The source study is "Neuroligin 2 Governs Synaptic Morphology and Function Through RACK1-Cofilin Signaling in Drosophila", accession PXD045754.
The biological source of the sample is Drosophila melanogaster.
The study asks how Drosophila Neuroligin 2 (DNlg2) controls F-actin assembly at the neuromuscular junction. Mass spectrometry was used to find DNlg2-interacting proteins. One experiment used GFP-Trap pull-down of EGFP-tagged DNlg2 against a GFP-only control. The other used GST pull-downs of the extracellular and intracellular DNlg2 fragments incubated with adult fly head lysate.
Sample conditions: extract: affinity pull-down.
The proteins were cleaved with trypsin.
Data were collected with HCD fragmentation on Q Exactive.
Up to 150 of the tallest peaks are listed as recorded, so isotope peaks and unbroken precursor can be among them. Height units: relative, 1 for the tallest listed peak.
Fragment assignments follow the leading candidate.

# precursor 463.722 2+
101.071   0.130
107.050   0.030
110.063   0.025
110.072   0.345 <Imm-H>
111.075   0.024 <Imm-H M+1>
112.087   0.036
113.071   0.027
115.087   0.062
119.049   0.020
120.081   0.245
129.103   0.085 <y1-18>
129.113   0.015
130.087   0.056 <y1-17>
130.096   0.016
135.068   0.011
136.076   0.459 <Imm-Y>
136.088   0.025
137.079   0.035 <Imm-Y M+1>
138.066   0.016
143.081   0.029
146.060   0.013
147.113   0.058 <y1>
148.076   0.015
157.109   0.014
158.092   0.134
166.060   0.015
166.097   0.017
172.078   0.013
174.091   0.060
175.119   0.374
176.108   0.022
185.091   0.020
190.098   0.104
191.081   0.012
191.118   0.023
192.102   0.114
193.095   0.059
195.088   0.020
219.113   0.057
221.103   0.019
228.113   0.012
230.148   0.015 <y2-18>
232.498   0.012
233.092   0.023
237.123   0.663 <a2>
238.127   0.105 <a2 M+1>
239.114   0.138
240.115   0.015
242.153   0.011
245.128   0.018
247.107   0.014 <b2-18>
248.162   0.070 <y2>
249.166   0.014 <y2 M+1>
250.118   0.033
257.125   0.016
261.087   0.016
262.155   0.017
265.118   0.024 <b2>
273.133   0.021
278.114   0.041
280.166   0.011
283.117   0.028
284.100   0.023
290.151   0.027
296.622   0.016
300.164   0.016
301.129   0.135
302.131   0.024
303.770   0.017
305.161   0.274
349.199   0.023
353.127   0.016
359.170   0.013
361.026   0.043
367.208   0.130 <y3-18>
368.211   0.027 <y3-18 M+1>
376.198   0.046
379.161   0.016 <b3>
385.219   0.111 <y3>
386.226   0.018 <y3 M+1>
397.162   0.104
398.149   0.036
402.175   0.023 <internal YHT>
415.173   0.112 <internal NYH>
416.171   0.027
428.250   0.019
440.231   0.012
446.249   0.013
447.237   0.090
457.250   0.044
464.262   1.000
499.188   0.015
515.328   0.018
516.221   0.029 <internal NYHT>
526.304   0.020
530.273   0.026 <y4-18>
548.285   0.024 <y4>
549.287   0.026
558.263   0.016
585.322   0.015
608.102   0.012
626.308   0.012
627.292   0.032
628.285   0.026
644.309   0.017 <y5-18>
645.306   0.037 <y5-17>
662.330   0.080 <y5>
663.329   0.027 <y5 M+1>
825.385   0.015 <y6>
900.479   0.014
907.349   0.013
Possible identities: {"TYNYHTK": "almost certain, 99%"}
Modifications: none; Chemical formula: C42H59N11O13; Cleavages seen: 6 of 6; From protein: Flightin (fln, P35554); Protein's organism: Drosophila melanogaster; Measured neutral mass: 925.429 Da; Order not shown by the fragments: none